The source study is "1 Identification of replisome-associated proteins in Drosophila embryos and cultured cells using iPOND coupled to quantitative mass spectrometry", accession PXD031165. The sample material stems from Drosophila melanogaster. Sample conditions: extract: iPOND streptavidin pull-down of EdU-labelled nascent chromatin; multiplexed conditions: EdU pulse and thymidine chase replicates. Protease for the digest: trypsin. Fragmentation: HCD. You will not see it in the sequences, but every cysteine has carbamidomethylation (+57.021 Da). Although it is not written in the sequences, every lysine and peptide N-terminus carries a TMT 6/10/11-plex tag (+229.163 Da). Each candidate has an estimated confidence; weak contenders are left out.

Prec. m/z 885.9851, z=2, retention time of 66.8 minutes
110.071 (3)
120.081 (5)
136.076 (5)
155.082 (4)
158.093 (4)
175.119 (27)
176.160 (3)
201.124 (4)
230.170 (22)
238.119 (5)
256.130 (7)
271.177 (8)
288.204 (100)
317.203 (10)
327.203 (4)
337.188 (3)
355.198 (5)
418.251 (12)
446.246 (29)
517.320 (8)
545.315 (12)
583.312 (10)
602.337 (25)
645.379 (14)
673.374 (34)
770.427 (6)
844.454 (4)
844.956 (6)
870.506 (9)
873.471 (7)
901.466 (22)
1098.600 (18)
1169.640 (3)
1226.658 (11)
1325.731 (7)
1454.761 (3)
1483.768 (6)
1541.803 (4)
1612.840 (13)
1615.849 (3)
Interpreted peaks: y1 (175.12), y2 (288.20), y8 (870.51), y10 (1098.60), y11 (1169.64), y12 (1226.66), y13 (1325.73), y14 (1454.76), b1 (317.20), b2 (446.25), b3 (545.32), b4 (602.34), b5 (673.37), b6 (770.43), b7 (901.47), b13 (1483.77), y1-NH3 (158.09), y2-NH3 (271.18), a2 (418.25), a3 (517.32), a5 (645.38), a7 (873.47), int PG (155.08), int TV (201.12), int PGT-H2O (238.12), int PGT (256.13), int PGTV (355.20), int PGTVID (583.31), intact tag (230.17)
First choice: SEVGAPMPGTVIDIR
Estimated probability: 99%
Modifications: only the fixed ones | Theoretical neutral mass: 1769.9549 Da | Error: +0.4 ppm | Explained intensity: 89% | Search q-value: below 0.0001 | Neutral mass: 1769.956 Da | Order not shown by the fragments: P8-D13